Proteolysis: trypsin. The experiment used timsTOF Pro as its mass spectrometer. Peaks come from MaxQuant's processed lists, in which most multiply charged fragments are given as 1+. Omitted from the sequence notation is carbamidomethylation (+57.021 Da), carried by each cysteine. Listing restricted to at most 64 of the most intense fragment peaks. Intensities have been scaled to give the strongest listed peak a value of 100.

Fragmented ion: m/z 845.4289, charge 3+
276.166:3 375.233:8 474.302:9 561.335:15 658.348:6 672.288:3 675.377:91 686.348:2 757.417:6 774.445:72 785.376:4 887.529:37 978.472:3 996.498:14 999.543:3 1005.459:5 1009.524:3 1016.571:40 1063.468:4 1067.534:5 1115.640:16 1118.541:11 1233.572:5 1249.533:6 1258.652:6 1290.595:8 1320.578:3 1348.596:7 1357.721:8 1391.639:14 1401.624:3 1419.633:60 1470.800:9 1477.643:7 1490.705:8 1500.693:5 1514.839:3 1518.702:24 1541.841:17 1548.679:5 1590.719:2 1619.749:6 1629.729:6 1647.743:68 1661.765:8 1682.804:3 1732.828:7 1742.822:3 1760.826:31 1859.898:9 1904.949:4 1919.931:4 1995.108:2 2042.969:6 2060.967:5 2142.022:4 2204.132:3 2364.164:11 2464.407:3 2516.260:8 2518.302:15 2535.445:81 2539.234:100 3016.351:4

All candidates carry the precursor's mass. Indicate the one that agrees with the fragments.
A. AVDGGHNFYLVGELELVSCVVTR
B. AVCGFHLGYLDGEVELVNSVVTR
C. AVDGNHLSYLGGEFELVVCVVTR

Final answer: B, AVCGFHLGYLDGEVELVNSVVTR. Totals of matched b and y ions: 5 for A, 23 for B and 5 for C.

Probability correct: 99%
Marked peaks: 276.166 y2; 375.233 y3; 474.302 y4; 561.335 y5; 675.377 y6; 774.445 y7; 887.529 y8; 1016.571 y9; 1115.640 y10; 2204.132 y20; 2364.164 y21; 672.288 b6; 785.376 b7; 1005.459 b9; 1118.541 b10; 1233.572 b11; 1290.595 b12; 1419.633 b13; 1518.702 b14; 1647.743 b15; 1760.826 b16; 1859.898 b17; 2060.967 b19; 658.348 y6-NH3; 757.417 y7-NH3; 999.543 y9-NH3; 1401.624 b13-H2O; 1500.693 b14-H2O; 1629.729 b15-H2O; 1742.822 b16-H2O; 978.472 b18-H2O 2+; 2042.969 b19-H2O; 2142.022 b20-H2O; 1391.639 a13; 1490.705 a14; 1619.749 a15; 1732.828 a16